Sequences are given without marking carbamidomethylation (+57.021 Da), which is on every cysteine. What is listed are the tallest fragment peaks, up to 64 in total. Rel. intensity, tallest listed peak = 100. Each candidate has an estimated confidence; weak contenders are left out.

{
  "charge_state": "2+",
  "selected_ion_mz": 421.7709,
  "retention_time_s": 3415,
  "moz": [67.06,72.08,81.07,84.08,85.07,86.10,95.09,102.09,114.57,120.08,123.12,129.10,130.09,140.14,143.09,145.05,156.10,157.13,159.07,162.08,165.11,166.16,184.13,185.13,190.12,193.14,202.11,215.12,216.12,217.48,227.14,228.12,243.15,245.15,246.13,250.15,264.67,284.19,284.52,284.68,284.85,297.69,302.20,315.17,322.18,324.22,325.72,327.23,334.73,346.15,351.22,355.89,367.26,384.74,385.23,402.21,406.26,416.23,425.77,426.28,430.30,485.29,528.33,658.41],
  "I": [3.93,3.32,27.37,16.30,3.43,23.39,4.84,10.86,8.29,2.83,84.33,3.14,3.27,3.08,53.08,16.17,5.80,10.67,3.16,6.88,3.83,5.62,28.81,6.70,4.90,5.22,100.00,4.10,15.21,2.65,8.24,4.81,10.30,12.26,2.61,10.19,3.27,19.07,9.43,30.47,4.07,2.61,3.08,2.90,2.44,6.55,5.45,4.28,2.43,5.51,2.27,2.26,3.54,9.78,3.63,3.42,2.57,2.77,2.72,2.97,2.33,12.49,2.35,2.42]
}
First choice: LAVEGLLK (confidence 0.90)
PTMs: none
Molecular formula: C39H71N9O11
Precursor error: -0.1 ppm
Intensity explained: 11%
Backbone bonds with an ion: 2 of 7
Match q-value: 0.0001
Protein match: NAD(P)-binding domain-containing protein (Esi_0444_0006, D7G1A3)
Taxon: Ectocarpus siliculosus
Fragment ions: y4 at 430.30; y6 at 658.41; b2 at 185.13; y1-H2O at 129.10; y1-NH3 at 130.09; a2 at 157.13; imm V at 72.08; imm K-NH3 at 84.08; imm L/I at 86.10

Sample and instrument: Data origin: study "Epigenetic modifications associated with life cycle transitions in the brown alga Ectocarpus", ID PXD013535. The analysed material came from Ectocarpus siliculosus. Recorded for this sample: strain: Ec32; material: histones from isolated nuclei; extract: acid-extracted histones, SDS-PAGE gel band, protease digest. The protein sample was treated with trypsin for digestion. Measured on Q Exactive HF-X (HCD).